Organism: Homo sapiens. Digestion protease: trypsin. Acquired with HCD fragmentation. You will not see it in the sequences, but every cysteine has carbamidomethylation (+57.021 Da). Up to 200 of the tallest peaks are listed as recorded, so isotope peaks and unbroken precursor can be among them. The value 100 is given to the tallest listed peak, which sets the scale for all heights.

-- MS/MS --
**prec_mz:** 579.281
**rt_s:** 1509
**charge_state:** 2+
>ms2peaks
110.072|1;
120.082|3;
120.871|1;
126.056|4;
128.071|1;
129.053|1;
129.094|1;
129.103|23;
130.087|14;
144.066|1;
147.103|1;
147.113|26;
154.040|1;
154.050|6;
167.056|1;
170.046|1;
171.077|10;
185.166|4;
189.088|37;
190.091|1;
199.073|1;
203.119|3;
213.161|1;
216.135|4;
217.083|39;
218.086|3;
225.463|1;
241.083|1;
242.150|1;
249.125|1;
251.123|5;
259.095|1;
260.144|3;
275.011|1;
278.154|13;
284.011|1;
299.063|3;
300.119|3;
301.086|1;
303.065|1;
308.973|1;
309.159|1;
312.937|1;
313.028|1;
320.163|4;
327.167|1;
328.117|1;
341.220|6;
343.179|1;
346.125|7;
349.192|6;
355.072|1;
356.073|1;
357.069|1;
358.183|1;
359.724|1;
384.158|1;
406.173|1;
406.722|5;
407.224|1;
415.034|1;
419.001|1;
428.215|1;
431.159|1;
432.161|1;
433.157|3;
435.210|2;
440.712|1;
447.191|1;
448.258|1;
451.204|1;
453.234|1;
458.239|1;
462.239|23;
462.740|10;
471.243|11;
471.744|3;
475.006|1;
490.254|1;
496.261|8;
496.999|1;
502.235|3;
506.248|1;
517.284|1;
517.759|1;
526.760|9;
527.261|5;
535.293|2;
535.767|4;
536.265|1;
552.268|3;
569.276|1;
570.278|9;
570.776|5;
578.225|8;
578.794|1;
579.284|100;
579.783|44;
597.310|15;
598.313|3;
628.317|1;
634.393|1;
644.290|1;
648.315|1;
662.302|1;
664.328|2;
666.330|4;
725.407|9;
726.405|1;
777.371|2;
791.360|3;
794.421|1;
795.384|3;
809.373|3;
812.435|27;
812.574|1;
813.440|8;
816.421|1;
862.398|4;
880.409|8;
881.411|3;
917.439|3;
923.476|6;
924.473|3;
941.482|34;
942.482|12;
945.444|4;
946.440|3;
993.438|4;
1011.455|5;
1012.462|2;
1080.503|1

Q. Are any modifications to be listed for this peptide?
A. Negative.

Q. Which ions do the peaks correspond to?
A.
ion	m/z
y1 +K	147.113
y2 +M	278.154
y3 +A	349.192
y4 +F	496.261
y5 +T	597.310
y6 +K	725.407
y7 +S	812.435
y7^2+	406.722
y8 +E	941.482
y8^2+	471.243
y9^2+ +E	535.767
b2 +SE	217.083
b3 +E	346.125
b4 +S	433.157
b6 +KT	662.302
b7 +F	809.373
b8 +A	880.409
b8^2+	440.712
b9 +M	1011.455
y1-18	129.103
y1-17	130.087
y2-18	260.144
y7-18	794.421
y8-18	923.476
y8-18^2+	462.239
y9-18^2+	526.760
b2-18	199.073
b3-18	328.117
b6-18	644.290
b7-18	791.360
b8-18	862.398
b9-18	993.438
a2	189.088
prec-18^2+	570.278
prec^2+	579.284
int(SK)	216.135
int(EE-18)	241.083
int(TF)	249.125
int(EE)	259.095
int(TFA)	320.163
int(KTFA)	448.258
int(TFAM)	451.204
immonium F	120.082
a2 isotope	190.091
b2 isotope	218.086
y7^2+ isotope	407.224
y8-18^2+ isotope	462.740
y8^2+ isotope	471.744
y9-18^2+ isotope	527.261
y9^2+ isotope	536.265
prec-18^2+ isotope	570.776
prec^2+ isotope	579.783
y5 isotope	598.313
y6 isotope	726.405
y7 isotope	813.440
b8 isotope	881.411
y8-18 isotope	924.473
y8 isotope	942.482
b9 isotope	1012.462

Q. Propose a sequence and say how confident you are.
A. SEESKTFAMK
Match probability: 99%
Other candidates: none close

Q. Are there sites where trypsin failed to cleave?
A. Yes; the enzyme missed 1, after K5.

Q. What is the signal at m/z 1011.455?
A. At m/z 1011.455: b9, corresponding to the first 9 residues (SEESKTFAM), charge 1+.